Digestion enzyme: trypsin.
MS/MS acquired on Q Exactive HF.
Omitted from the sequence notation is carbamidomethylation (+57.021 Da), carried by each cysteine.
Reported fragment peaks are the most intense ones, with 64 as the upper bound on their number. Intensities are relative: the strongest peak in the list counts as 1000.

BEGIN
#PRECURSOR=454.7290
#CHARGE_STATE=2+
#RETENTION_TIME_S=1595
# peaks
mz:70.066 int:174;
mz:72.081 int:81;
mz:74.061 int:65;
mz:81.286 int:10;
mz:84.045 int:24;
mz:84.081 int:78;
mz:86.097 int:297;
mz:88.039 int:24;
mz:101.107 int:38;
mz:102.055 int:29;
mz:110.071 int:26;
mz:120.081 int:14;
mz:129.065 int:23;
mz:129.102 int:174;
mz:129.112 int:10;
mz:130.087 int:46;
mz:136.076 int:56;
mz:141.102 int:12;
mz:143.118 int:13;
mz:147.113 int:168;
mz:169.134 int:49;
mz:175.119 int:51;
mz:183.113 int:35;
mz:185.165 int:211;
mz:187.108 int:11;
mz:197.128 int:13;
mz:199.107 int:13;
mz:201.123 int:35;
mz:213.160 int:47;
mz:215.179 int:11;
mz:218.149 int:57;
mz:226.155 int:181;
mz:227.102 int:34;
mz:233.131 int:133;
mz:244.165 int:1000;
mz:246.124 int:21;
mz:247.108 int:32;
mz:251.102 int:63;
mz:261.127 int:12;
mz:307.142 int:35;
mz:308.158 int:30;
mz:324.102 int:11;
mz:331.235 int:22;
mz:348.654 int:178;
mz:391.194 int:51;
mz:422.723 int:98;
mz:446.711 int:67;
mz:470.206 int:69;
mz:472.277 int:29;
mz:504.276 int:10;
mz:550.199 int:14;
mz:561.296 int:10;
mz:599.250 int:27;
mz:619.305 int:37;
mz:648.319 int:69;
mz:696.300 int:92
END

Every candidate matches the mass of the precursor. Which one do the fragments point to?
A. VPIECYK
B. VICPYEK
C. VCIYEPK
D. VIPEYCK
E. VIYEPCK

Result: D, VIPEYCK.

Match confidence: almost certain
What each peak is:
mz,ion
147.113,y1
307.142,y2
470.206,y3
599.250,y4
696.300,y5
348.654,y5^2+
213.160,b2
129.102,y1-H2O
130.087,y1-NH3
185.165,a2
550.199,internal PEYC
70.066,immonium P
72.081,immonium V
84.045,immonium E-H2O
84.081,immonium K-NH3
86.097,immonium L/I
101.107,immonium K
102.055,immonium E
136.076,immonium Y